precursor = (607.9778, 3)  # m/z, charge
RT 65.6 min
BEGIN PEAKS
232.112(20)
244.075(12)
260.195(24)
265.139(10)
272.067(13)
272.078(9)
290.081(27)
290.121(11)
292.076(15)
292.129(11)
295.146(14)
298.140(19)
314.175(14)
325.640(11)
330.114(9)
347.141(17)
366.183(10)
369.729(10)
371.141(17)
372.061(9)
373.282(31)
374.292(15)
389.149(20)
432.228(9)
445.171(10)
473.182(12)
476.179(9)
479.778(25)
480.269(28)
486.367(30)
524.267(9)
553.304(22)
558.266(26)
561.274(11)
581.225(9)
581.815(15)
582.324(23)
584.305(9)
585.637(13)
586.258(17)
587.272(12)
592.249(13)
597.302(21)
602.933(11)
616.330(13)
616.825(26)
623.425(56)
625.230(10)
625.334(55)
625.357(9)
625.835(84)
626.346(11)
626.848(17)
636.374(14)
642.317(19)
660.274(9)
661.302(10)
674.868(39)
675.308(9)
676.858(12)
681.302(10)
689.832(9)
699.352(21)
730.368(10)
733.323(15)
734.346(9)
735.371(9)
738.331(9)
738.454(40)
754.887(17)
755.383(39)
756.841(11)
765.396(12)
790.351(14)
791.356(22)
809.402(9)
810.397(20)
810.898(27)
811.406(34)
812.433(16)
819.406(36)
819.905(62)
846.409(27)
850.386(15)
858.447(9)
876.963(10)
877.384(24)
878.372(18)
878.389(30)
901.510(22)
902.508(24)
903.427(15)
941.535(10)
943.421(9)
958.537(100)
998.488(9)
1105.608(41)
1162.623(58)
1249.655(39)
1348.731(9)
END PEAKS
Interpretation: AIEC[Carbamidomethyl]VSGFGYDHLILK, 99%
PTMs: carbamidomethylation on C4
Molecular formula: C83H128N20O24S
Calculated monoisotopic mass: 1820.9131 Da
Matched intensity: 54%
Cleavages seen: 14 of 15
Precursor neutral mass: 1820.912 Da
Order taken from the database: L15-K16
What each peak is:
y2	260.195
SGF internal	292.129
b3	314.175
C[Carbamidomethyl]VS internal	347.141
y6 2+	369.729
EC[Carbamidomethyl]V-H2O internal	371.141
y3	373.282
EC[Carbamidomethyl]V internal	389.149
GYDH internal	473.182
EC[Carbamidomethyl]VS internal	476.179
y8 2+	479.778
y4	486.367
y9 2+	553.304
y10 2+	581.815
y15 3+	584.305
y11-H2O 2+	616.330
y11-NH3 2+	616.825
y5	623.425
y11 2+	625.334
y11 2+ 13C	625.835
y12 2+	674.868
y6	738.454
y13 2+	754.887
y14-H2O 2+	810.397
y14-NH3 2+	810.898
y14-NH3 2+ 13C	811.406
y14 2+	819.406
y14 2+ 13C	819.905
y7	901.510
y7 13C	902.508
y8	958.537
y9	1105.608
y10	1162.623
y11	1249.655
y12	1348.731

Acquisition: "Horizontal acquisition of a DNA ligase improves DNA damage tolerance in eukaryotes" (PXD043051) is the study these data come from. The sample originates from Adineta vaga. The sample: material: whole animal soluble protein extract. Digestion: trypsin. Acquired on timsTOF Pro.